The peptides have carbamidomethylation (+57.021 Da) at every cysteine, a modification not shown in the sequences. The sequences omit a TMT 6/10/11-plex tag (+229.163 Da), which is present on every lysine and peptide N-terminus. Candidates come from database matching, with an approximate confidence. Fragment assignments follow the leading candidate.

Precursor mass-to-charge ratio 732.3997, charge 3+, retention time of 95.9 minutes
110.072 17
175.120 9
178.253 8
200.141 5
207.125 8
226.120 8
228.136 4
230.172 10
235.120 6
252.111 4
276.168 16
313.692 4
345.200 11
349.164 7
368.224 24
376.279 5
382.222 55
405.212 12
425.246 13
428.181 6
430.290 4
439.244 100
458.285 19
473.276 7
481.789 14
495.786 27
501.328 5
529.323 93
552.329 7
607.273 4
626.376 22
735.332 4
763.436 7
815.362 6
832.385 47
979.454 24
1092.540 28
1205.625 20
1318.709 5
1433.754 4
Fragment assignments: 439.244: b6++, 529.323: b3+, 382.222: b5++, 832.385: y7+, 1092.540: y9+, 495.786: b7++, 979.454: y8+, 626.376: b4+, 1205.625: y10+, 458.285: b2+, 110.072: imm. H, 276.168: y2+, 405.212: y3+, 345.200: b1+, 230.172: tag ion, 175.120: y1+, 226.120: int(PQ), 207.125: int(PH-CO), 349.164: int(PHN), 552.329: b8++, 763.436: b5+, 235.120: int(PH), 428.181: int(PQSD), 815.362: y7-NH3+, 1318.709: y11+, 200.141: int(NI-CO), 501.328: a3+, 252.111: y4-NH3++, 607.273: y5+, 735.332: y6+, 430.290: a2+, 228.136: int(NI)
Top candidate: DLAPHNILLFPQSDETR
Assignment confidence: 99%
Elemental formula: C95[13C]4H156N25[15N]O30 | Calculated mass: 2194.1585 Da | Species: Desulfitobacterium hafniense | Neutral mass: 2194.177 Da

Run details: organism=Desulfitobacterium hafniense DCB-2. Experimental condition: strain: DCB-2; material: cells; extract: OFF-Gel peptide fraction; fraction: 02. Cleavage enzyme: trypsin. The instrument in this experiment was Orbitrap Fusion Lumos; ions were fragmented by HCD.